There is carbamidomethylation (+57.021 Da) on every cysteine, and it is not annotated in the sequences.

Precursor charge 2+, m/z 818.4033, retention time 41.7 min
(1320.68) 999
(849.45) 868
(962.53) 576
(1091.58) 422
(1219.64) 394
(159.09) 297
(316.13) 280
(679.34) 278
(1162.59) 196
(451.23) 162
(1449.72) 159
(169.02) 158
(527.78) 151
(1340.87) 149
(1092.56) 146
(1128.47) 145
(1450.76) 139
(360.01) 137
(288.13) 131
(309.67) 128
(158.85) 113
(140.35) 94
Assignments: 679.34 is y5 | 849.45 is y7 +GI | 962.53 is y8 +L | 1091.58 is y9 +E | 1219.64 is y11 +GA | 1320.68 is y12 +T | 1449.72 is y13 +E | 316.13 is b2 +WE | 288.13 is a2 | 159.09 is immonium W
Sequences that fit: {"WETGAELGILDFER": "secure"}
Modifications: none | Molecular formula: C74H110N18O24 | Calculated mass: 1634.7940 Da | Matched intensity: 72% | Backbone bonds with an ion: 7 of 13 | Residues whose order the peaks leave open: G4-A5, G8-I9, L10-R14

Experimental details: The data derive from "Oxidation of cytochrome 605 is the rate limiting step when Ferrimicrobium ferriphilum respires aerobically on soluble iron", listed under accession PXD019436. The sample is from Ferrimicrobium acidiphilum DSM 19497. Peptides were generated by digestion with trypsin. Acquisition: HCD on Orbitrap Fusion.